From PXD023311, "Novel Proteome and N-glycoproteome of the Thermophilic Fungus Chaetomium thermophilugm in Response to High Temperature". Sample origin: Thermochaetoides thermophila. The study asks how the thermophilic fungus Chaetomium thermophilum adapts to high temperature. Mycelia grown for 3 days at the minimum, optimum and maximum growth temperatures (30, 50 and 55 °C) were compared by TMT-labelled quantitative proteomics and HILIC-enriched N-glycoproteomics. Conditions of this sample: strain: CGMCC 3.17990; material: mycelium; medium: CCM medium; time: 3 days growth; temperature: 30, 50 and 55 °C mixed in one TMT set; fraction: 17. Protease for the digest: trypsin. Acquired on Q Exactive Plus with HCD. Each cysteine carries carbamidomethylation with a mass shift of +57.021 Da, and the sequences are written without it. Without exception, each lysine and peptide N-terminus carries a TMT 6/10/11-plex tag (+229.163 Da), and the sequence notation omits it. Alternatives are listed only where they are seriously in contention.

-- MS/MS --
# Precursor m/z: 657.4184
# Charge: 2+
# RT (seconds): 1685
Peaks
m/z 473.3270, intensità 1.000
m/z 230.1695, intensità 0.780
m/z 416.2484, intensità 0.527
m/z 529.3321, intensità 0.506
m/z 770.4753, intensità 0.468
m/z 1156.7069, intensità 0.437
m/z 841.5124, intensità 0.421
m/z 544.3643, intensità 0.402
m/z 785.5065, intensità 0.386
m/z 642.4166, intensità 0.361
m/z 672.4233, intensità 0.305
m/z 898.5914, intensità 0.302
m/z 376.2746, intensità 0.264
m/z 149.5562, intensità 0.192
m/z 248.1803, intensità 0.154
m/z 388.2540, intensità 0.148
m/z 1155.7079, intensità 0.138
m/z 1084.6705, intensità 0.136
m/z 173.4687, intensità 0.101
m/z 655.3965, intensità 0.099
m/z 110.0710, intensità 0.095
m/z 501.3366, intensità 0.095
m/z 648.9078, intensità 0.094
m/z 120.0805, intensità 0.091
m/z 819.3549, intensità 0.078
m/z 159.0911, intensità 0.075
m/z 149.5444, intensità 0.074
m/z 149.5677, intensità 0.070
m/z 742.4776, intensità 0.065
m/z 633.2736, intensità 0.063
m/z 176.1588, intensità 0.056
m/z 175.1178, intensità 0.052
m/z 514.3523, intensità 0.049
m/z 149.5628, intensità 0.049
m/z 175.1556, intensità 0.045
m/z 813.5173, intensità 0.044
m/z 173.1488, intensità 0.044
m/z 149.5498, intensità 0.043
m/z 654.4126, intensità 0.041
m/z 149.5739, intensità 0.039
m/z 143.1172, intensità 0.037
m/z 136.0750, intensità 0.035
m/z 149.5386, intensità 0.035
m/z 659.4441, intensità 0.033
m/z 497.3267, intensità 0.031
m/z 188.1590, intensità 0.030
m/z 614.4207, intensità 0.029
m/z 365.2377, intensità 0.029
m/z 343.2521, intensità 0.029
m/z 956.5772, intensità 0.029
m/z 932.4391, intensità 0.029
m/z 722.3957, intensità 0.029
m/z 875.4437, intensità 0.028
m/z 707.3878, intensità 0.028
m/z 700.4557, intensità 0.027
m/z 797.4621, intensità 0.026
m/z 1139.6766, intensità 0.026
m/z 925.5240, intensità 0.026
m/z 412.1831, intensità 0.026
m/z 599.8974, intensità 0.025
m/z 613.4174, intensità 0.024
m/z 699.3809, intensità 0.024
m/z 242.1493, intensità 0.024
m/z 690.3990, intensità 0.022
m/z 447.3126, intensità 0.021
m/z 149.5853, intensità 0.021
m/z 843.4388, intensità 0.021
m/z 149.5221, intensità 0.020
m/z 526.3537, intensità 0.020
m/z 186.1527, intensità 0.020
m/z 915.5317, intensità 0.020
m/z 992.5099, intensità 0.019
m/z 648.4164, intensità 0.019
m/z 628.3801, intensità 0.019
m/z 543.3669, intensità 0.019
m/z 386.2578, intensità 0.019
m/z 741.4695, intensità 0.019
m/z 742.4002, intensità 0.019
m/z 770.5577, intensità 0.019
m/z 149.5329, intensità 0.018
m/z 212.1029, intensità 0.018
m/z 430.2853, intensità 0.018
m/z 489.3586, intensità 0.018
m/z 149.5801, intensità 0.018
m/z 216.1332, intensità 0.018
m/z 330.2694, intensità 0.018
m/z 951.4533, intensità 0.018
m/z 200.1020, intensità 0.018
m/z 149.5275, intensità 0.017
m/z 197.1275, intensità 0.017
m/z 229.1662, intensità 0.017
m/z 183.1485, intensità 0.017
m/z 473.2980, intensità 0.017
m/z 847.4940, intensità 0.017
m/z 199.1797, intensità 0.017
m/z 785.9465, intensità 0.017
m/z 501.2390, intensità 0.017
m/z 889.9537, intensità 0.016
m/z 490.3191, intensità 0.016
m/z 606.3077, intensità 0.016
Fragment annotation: [(473.3270, "y2"), (230.1695, "whole tag"), (416.2484, "b1"), (529.3321, "b2"), (770.4753, "b4"), (841.5124, "b5"), (544.3643, "y3"), (785.5065, "y5"), (642.4166, "b3"), (672.4233, "y4"), (898.5914, "y6"), (376.2746, "y1"), (388.2540, "a1"), (655.3965, "y4-NH3"), (501.3366, "a2"), (648.9078, "precursor-NH3^2"), (159.0911, "immonium W"), (742.4776, "a4"), (813.5173, "a5"), (654.4126, "y4-H2O"), (614.4207, "a3"), (242.1493, "internal LQ"), (526.3537, "y3-H2O"), (648.4164, "precursor-H2O^2"), (200.1020, "internal QA")]
Proposed sequence: WLLQAPK
Confidence: 99%
Monoisotopic mass: 1312.8273 Da | Mass error: -3.8 ppm | Share of listed intensity explained: 67% | Bond coverage: 6 of 6 | Taxon: Chaetomium thermophilum